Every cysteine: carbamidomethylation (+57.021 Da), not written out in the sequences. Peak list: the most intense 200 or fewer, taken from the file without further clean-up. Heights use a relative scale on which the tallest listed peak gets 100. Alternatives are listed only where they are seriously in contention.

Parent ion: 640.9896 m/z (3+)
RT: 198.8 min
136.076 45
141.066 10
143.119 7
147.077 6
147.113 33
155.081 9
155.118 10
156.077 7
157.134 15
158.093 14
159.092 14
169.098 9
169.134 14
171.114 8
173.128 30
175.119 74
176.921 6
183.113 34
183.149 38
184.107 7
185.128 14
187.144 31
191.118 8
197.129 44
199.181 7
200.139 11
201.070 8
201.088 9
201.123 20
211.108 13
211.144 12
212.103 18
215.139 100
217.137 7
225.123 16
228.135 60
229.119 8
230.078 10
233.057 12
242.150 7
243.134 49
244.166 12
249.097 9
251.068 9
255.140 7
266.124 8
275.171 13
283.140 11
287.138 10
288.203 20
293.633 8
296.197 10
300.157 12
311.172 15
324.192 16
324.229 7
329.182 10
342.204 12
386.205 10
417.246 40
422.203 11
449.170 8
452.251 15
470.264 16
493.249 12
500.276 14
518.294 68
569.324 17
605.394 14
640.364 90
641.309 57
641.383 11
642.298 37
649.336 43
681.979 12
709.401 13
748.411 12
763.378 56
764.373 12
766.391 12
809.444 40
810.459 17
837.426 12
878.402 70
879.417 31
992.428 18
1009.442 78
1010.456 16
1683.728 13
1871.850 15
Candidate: ELVQVQTLMDNMTLER selected as M+1, probability 85%
Elemental formula: C80H138N22O28S2
Explained intensity: 43%
Backbone bonds with an ion: 11 of 15
Measured neutral mass: 1919.947 Da (M+1 peak)
Stretches of unproven order: E1-L2, Q6-L8, L14-E15
Peak identities:
* 158.09 = y1-17
* 175.12 = y1
* 200.14 = internal-VQ-28
* 215.14 = a2
* 225.12 = b2-18
* 228.14 = internal-VQ
* 230.08 = internal-DN
* 243.13 = b2
* 287.14 = y2-17
* 311.17 = internal-VQT-18
* 324.19 = b3-18
* 329.18 = internal-VQT
* 342.20 = b3
* 417.25 = y3
* 452.25 = b4-18
* 470.26 = b4
* 500.28 = y4-18
* 518.29 = y4
* 569.32 = b5
* 649.34 = y5
* 763.38 = y6
* 878.40 = y7
* 992.43 = y8-17
* 1009.44 = y8

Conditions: Material from Homo sapiens was analysed. Recorded for this sample: material: colon mucosa biopsy; clinical group: rheumatoid arthritis, gastrointestinal healthy; method: label-free LC-MS/MS, Q Exactive Plus, positive DDA. The proteins were cleaved with trypsin. Precursor fragmentation: HCD.